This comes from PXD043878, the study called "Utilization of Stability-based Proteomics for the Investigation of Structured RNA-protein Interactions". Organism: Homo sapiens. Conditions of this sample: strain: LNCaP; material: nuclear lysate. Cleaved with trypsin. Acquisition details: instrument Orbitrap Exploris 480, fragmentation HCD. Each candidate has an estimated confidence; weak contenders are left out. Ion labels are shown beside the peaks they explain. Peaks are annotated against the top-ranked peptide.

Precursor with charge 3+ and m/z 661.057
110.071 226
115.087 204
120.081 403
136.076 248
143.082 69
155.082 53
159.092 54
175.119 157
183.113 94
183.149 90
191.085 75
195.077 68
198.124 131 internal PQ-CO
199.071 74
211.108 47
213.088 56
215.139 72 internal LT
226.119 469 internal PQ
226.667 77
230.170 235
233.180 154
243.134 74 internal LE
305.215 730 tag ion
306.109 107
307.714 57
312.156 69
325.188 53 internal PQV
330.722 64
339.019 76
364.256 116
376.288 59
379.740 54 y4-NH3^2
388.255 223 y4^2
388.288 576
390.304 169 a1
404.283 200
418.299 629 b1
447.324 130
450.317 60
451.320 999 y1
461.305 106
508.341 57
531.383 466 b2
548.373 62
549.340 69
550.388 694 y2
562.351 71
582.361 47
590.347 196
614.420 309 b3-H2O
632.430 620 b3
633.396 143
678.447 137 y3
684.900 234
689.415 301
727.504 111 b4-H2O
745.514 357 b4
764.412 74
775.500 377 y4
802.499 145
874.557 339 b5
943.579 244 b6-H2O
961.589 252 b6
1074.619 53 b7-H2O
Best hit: (tmtpro)-ILTLESMNPQVK(tmtpro)
Chance of being right: 0.99
Molecular formula: C76[13C]14H155N17[15N]4O25S | Calculated monoisotopic mass: 1980.1575 Da | Share of listed intensity explained: 58% | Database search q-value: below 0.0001 | From protein: Alanine aminotransferase 2 (GPT2, Q8TD30) | Protein positions: 47-58 | Taxon: Homo sapiens | Precursor neutral mass: 1980.149 Da